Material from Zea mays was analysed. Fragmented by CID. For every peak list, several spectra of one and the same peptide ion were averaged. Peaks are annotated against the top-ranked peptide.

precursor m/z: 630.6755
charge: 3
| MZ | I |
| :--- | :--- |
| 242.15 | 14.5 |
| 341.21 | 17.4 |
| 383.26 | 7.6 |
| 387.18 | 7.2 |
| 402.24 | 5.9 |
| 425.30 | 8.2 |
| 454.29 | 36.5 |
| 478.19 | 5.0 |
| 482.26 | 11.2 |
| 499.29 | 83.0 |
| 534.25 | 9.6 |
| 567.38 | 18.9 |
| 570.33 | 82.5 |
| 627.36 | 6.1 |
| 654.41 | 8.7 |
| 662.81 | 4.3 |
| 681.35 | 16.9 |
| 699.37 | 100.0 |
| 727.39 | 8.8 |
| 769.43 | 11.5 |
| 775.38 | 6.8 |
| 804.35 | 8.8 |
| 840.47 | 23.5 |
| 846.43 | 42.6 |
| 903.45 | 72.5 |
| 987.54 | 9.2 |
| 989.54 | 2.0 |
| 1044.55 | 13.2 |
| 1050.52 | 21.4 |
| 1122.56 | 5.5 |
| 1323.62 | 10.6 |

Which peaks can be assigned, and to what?
402.24 (y(3) +NLR), 499.29 (y(4) +P), 570.33 (y(5) +A), 699.37 (y(6) +E), 846.43 (y(7) +F), 903.45 (y(8) +G), 1050.52 (y(9) +F), 1323.62 (y(12) +SDA), 775.38 (y(14)^2 +LI), 242.15 (b(3) +AAV), 341.21 (b(4) +V), 454.29 (b(5) +L), 567.38 (b(6) +I), 654.41 (b(7) +S), 769.43 (b(8) +D), 840.47 (b(9) +A), 987.54 (b(10) +F), 1044.55 (b(11) +G), 482.26 (y(4)-17), 681.35 (y(6)-18), 383.26 (int(AVVL)), 387.18 (int(ISDA)), 425.30 (int(VVLI))

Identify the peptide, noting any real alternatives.
AAVVLISDAFGFEAPNLR
Probability correct: 0.99
Also possible: nothing close